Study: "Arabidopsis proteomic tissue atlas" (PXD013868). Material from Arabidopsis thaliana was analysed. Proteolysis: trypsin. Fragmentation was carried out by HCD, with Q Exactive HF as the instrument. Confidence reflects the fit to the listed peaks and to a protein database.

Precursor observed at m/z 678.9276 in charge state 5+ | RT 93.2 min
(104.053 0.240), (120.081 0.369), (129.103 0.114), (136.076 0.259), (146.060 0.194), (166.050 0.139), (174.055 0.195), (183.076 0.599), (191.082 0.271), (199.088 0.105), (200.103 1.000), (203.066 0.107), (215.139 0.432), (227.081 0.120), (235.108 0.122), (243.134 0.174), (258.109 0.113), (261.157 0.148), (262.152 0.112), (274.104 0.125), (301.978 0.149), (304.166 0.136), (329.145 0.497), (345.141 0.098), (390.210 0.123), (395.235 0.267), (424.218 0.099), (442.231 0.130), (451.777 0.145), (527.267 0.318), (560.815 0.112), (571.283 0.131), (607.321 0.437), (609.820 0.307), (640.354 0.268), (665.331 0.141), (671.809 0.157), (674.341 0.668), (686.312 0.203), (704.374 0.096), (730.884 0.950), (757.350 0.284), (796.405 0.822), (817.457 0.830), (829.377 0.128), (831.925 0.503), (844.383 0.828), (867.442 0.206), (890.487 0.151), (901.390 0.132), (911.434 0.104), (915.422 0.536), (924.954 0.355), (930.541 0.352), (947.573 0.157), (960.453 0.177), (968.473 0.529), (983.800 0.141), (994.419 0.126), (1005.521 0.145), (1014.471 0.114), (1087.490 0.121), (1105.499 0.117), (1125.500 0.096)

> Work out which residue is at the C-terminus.
R = arginine.

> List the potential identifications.
AQEIAFTSHQDNISDAAMLENVDHIIHQSR - 99%

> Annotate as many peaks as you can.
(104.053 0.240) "immonium M", (120.081 0.369) "immonium F", (129.103 0.114) "none", (136.076 0.259) "none", (146.060 0.194) "none", (166.050 0.139) "none", (174.055 0.195) "none", (183.076 0.599) "b2-NH3", (191.082 0.271) "none", (199.088 0.105) "none", (200.103 1.000) "b2", (203.066 0.107) "int SD", (215.139 0.432) "int EI-CO", (227.081 0.120) "none", (235.108 0.122) "none", (243.134 0.174) "int EI", (258.109 0.113) "int QE", (261.157 0.148) "none", (262.152 0.112) "y2", (274.104 0.125) "int SDA", (301.978 0.149) "none", (304.166 0.136) "none", (329.145 0.497) "b3", (345.141 0.098) "int SDAA", (390.210 0.123) "y3", (395.235 0.267) "none", (424.218 0.099) "b4-H2O", (442.231 0.130) "b4", (451.777 0.145) "none", (527.267 0.318) "y4", (560.815 0.112) "none", (571.283 0.131) "none", (607.321 0.437) "none", (609.820 0.307) "y10(2+)", (640.354 0.268) "y5", (665.331 0.141) "y11-H2O(2+)", (671.809 0.157) "b12(2+)", (674.341 0.668) "y11(2+)", (686.312 0.203) "none", (704.374 0.096) "none", (730.884 0.950) "y12(2+)", (757.350 0.284) "none", (796.405 0.822) "y13(2+)", (817.457 0.830) "none", (829.377 0.128) "b15(2+)", (831.925 0.503) "y14(2+)", (844.383 0.828) "none", (867.442 0.206) "y15(2+)", (890.487 0.151) "y7", (901.390 0.132) "none", (911.434 0.104) "none", (915.422 0.536) "none", (924.954 0.355) "y16(2+)", (930.541 0.352) "none", (947.573 0.157) "none", (960.453 0.177) "none", (968.473 0.529) "y17(2+)", (983.800 0.141) "y26(3+)", (994.419 0.126) "none", (1005.521 0.145) "y8", (1014.471 0.114) "none", (1087.490 0.121) "none", (1105.499 0.117) "none", (1125.500 0.096) "none"

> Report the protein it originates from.
Uncharacterized protein AT4g32680 (F4D11.120, O65533), residues 67 to 96; it is shared, with other genes numbering 2.

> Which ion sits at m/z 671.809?
Ion b12(2+) is the peak at m/z 671.809: the first 12 residues (AQEIAFTSHQDN), charge 2+.